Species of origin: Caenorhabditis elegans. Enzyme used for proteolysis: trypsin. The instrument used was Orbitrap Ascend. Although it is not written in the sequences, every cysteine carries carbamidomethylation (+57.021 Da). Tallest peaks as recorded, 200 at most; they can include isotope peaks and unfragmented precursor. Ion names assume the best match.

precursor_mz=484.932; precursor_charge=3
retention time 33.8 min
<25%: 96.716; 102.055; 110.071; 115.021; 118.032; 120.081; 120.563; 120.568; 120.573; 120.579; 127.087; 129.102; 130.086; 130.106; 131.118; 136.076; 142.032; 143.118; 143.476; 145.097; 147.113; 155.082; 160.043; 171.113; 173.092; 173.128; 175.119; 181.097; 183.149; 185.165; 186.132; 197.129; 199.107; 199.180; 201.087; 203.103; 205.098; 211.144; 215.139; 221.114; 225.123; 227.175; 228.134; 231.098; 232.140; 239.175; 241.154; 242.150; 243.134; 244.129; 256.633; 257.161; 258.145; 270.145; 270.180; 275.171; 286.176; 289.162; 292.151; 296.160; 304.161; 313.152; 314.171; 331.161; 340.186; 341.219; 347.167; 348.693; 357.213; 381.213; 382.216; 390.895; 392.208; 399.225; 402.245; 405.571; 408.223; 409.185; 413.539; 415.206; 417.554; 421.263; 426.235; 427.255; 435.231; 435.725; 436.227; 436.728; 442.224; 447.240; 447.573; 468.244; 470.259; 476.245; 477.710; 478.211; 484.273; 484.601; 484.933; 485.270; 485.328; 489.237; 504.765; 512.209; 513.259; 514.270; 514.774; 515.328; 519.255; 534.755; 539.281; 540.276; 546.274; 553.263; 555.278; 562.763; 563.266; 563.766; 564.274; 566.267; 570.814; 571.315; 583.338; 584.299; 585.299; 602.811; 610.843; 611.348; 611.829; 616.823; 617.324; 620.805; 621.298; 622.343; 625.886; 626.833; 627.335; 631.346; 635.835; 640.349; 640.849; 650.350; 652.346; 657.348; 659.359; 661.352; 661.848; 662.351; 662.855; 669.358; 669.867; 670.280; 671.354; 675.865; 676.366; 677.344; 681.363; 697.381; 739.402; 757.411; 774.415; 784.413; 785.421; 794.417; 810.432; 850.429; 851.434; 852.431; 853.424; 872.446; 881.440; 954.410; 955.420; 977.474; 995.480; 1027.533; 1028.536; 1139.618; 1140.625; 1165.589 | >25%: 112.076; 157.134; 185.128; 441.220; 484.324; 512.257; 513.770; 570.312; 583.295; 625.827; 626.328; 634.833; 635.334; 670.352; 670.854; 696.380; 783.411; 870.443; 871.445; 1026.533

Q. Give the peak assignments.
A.
102.055 immonium E
110.071 immonium H
157.134 a(2)
173.092 internal-AE-CO
175.119 y(1)
185.128 b(2)
186.132 b(2) iso1
201.087 internal-AE
215.139 internal-EL-CO
221.114 y(3)++
225.123 internal-EL-H2O
243.134 internal-EL
244.129 internal-K[Formyl]S
256.633 y(4)++
270.180 internal-LK[Formyl]
286.176 a(3)
292.151 y(5)++
296.160 b(3)-H2O
304.161 y(2)
313.152 internal-K[Formyl]SS-H2O
314.171 b(3)
331.161 internal-K[Formyl]SS
348.693 y(6)++
357.213 internal-LK[Formyl]S
381.213 internal-ELK[Formyl]-H2O
382.216 internal-ELK[Formyl]-H2O iso1
392.208 y(7)++
399.225 internal-ELK[Formyl]
409.185 internal-AAHE
427.255 b(4)
435.725 y(8)++
436.227 y(8)++ iso1
436.728 y(8)++ iso2
441.220 y(3)
442.224 y(3) iso1
447.240 y(12)+++
447.573 y(12)+++ iso1
470.259 internal-AELK[Formyl]
484.933 precursor+++
485.270 precursor+++ iso1
504.765 y(9)-H2O++
512.257 y(4)
513.259 y(4) iso1
513.770 y(9)++
514.270 y(9)++ iso1
514.774 y(9)++ iso2
566.267 y(5)-NH3
570.312 y(10)++
570.814 y(10)++ iso1
571.315 y(10)++ iso2
583.295 y(5)
584.299 y(5) iso1
585.299 y(5) iso2
625.827 y(11)-H2O++
626.328 y(11)-H2O++ iso1
626.833 y(11)-H2O++ iso2
627.335 y(11)-H2O++ iso3
634.833 y(11)++
635.334 y(11)++ iso1
635.835 y(11)++ iso2
661.352 y(12)-H2O++
661.848 y(12)-H2O++ iso1
670.352 y(12)++
670.854 y(12)++ iso1
671.354 y(12)++ iso2
696.380 y(6)
697.381 y(6) iso1
739.402 b(7)-H2O
757.411 b(7)
783.411 y(7)
784.413 y(7) iso1
785.421 y(7) iso2
853.424 y(8)-NH3
870.443 y(8)
871.445 y(8) iso1
872.446 y(8) iso2
1026.533 y(9)
1027.533 y(9) iso1
1028.536 y(9) iso2
1139.618 y(10)
1140.625 y(10) iso1

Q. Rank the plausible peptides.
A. IAELK[Formyl]SSIAAHER
Estimated probability: 90%